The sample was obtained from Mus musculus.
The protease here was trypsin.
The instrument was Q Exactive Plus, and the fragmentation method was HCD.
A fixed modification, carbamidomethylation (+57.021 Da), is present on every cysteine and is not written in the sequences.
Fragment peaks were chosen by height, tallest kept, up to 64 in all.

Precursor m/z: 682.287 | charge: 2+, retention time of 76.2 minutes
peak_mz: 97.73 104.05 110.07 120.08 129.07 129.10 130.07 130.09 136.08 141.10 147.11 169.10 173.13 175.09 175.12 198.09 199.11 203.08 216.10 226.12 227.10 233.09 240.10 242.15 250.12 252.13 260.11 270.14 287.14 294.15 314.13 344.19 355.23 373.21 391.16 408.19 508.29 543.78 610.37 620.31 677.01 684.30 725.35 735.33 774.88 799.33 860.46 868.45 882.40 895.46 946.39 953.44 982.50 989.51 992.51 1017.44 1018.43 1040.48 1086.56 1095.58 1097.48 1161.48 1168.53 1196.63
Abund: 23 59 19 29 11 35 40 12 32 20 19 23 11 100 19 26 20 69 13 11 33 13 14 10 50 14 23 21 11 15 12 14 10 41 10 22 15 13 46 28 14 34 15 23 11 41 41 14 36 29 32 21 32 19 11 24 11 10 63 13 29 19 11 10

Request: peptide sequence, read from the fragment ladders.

Precursor at m/z 682.287 and 2+, hence neutral mass 1362.559 Da.

y series, reading in from the C-terminus, initial value water plus a proton (19.018):
y1 147.11: +128.09 = K
y2 294.15: +147.04 = M(+15.99)
y3 408.19: +114.04 = N
y5 684.30: +276.11 = a gap (could be E + F, in either order)
y6 799.33: +115.03 = D
y7 946.39: +147.06 = F
y8 1017.44: +71.05 = A
y10 1161.48: +144.04 = a gap (could be G + S, in either order)
Remainder from the last y ion to MH+: 202.09 = a gap (could be A + M, or T + T, in either order)

The b ions, taken from the N-terminus, build up from a proton (1.007):
b2 203.08: +202.07 = a gap (could be A + M, or D + S, in either order)
b3 260.11: +57.03 = G

Between the cleavages of b 260.11 and y 1017.44, by the precursor mass: 87.02 = S

Sequence with mass gaps: [gap 202.07]GSAFD[gap 276.11]NM[Oxidation]K.

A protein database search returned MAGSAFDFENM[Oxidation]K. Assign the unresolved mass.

- MA: calculated 202.078, observed 202.07
- FE: calculated 276.111, observed 276.11
The whole peptide comes to 1362.558 Da, against 1362.559 measured.

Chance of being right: 99%
Fragment annotation: [(104.05, "immonium M"), (120.08, "immonium F"), (129.10, "y1-H2O"), (130.09, "y1-NH3"), (147.11, "y1"), (175.09, "a2"), (198.09, "internal-AGS-H2O"), (203.08, "b2"), (216.10, "internal-AGS"), (260.11, "b3"), (287.14, "internal-AGSA"), (294.15, "y2"), (344.19, "y3-CH4SO"), (391.16, "y3-NH3"), (408.19, "y3"), (620.31, "y5-CH4SO"), (684.30, "y5"), (735.33, "y6-CH4SO"), (799.33, "y6"), (882.40, "y7-CH4SO"), (946.39, "y7"), (953.44, "y8-CH4SO"), (1017.44, "y8"), (1097.48, "y10-CH4SO"), (1161.48, "y10"), (1168.53, "y11-CH4SO")]